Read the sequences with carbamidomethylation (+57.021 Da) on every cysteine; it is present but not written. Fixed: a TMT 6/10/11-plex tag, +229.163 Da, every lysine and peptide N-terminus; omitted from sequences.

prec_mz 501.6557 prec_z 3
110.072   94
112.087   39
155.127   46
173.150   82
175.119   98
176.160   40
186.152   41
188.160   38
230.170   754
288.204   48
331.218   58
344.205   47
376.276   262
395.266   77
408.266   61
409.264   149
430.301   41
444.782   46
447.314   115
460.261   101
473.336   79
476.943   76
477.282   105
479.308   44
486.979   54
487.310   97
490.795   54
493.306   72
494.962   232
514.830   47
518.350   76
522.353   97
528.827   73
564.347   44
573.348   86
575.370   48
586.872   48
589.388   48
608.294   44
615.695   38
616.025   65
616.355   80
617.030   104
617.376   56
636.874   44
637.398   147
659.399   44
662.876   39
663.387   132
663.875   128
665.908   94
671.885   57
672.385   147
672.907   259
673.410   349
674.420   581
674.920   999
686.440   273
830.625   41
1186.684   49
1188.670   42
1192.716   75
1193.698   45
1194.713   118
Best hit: TEKPAAAK - confident
Modified residues: only the fixed ones
Formula: C59[13C]12H122N13[15N]3O18
Calculated mass: 1501.9437 Da
Mass error: +1.1 ppm
Matched intensity: 28%
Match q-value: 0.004
Taxon: Mus musculus
Termini: one end was not made by the enzyme
Order taken from the database: none
Interpreted peaks:
cleaved tag: 230.170
y5: 686.440
y1: 376.276
b3²⁺: 409.264
y2: 447.314
b2: 460.261
y6²⁺: 522.353
y3: 518.350
b6²⁺: 528.827
b5²⁺: 493.306
b1: 331.218
y4: 589.388
y7²⁺: 586.872
b7²⁺: 564.347

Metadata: Taxonomy: Mus musculus. Sample conditions: material: bone marrow myeloid progenitor cells (Lineage- Sca1- Kit+); genotypes mixed: control (Elp3 floxed) and Elp3-deficient (Elp3 floxed vav-iCre), 3 each. Digest: trypsin. The spectra were recorded on Q Exactive.